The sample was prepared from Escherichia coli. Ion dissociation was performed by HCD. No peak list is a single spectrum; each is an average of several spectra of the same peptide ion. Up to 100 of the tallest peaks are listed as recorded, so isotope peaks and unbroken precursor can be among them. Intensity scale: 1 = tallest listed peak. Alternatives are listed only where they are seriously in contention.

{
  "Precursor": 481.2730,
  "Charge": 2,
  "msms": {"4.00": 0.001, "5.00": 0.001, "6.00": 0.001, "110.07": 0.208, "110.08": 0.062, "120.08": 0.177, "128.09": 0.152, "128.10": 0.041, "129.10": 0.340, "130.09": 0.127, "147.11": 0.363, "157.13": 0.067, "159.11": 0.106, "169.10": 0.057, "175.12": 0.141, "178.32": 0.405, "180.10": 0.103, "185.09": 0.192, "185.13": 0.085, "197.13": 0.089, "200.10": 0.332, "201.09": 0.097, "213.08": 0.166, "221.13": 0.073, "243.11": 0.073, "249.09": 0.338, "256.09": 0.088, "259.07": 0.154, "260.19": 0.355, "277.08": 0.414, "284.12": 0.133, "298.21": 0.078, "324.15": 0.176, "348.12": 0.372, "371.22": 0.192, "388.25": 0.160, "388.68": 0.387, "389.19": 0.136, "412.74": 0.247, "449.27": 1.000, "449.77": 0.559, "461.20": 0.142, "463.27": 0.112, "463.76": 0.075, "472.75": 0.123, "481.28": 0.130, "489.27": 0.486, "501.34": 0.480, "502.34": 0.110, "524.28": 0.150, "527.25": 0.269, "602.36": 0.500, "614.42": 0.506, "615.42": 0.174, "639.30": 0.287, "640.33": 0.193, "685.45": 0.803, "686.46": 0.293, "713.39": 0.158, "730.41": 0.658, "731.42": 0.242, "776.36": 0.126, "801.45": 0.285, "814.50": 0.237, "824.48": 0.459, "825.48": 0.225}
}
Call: M[Oxidation]EALLQLK
Estimated probability: 0.99
Modifications: oxidation on M1
Calculated mass: 960.5314 Da
Intensity explained: 49%
Bonds covered: 7 of 7
From protein: Ribose import ATP-binding protein RbsA (rbsA, P04983)
Residues: 1-8
Organism: Escherichia coli
Peak annotations: y1-H2O 129.10, y1-NH3 130.09, y1 147.11, b2-CH4SO 213.08, a2 249.09, b2-H2O 259.07, y2 260.19, b2 277.08, b3-CH4SO 284.12, int(ALL) 298.21, b3 348.12, y3-NH3 371.22, y3 388.25, precursor-CH4SO(2+) 449.27, precursor-CH4SO(2+) M+1 449.77, b4 461.20, precursor-NH3(2+) 472.75, y4 501.34, y4 M+1 502.34, y5 614.42, y5 M+1 615.42, y6 685.45, y6 M+1 686.46, y7 814.50